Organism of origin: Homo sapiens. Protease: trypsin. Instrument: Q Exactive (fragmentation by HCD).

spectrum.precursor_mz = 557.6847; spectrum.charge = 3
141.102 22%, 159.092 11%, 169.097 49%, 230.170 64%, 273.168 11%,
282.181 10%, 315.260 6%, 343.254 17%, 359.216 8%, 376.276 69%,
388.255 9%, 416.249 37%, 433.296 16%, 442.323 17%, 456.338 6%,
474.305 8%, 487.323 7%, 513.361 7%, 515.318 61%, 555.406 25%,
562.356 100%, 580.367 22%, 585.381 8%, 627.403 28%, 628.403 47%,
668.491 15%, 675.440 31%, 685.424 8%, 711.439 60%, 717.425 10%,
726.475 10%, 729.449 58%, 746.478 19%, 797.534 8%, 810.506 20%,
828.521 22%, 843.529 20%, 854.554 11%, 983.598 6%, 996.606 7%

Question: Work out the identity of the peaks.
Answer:
376.276 → y1
562.356 → y2
675.440 → y3
746.478 → y4
843.529 → y5
416.249 → b1
515.318 → b2
628.403 → b3
729.449 → b4
828.521 → b5
996.606 → b7
273.168 → y2-NH3++
711.439 → b4-H2O
810.506 → b5-H2O
388.255 → a1
487.323 → a2
141.102 → int. PA-CO
169.097 → int. PA
282.181 → int. PAI
159.092 → W immonium
230.170 → whole tag

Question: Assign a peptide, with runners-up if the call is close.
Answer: [+229.1629]-WVLTVPAIWK[+229.1629]
Confidence in the match: 85%
Other candidates: [+229.1629]-WVITVPAIWK[+229.1629] (confidence 10%)
Leucine and isoleucine cannot be told apart here.